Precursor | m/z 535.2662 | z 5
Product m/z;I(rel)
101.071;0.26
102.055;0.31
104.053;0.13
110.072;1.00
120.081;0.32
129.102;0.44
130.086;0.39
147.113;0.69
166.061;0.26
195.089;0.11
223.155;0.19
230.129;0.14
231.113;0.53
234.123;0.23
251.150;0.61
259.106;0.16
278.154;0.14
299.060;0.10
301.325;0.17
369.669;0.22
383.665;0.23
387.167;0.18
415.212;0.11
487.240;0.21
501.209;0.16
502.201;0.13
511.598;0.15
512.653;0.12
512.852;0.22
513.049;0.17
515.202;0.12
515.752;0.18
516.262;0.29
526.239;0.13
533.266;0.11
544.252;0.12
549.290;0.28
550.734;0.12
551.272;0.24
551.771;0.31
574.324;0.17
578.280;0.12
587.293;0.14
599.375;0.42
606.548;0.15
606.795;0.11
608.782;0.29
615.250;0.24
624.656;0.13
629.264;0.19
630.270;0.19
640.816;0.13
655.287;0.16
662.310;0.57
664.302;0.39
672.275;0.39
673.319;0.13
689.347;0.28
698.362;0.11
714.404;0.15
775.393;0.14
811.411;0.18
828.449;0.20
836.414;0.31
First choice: LHIHFDRIDRNEVPEEQEHMK
Conf.: good
Could also be: nothing close
Modified residues: none | Theoretical neutral mass: 2671.2925 Da | Explained intensity: 41% | Bonds covered: 9 of 20 | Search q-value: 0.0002 | From protein: 1-acyl-sn-glycerol-3-phosphate acyltransferase epsilon (Agpat5, Q9D1E8) | Location: 259-279
Ion assignments:
- y1, 147.113
- y2, 278.154
- y3, 415.212
- y4, 544.252
- y20⁵⁺, 512.653
- b2, 251.150
- b12³⁺, 516.262
- b13³⁺, 549.290
- b15³⁺, 624.656
- y1-H2O, 129.102
- y1-NH3, 130.086
- y4-H2O, 526.239
- y5-NH3, 655.287
- a2, 223.155
- immonium Q, 101.071
- immonium E, 102.055
- immonium M, 104.053
- immonium H, 110.072
- immonium F, 120.081
- y20⁵⁺ 13C, 512.852
- y20⁵⁺ 13C2, 513.049

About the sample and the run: Origin (species): Mus musculus. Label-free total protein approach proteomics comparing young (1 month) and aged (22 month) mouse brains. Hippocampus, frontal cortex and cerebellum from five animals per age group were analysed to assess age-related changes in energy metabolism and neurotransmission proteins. Recorded for this sample: strain: C57BL/10J; extract: SDS lysate, MED FASP LysC and trypsin digest. The digest was prepared with trypsin. Spectra were recorded on Q Exactive HF using HCD fragmentation.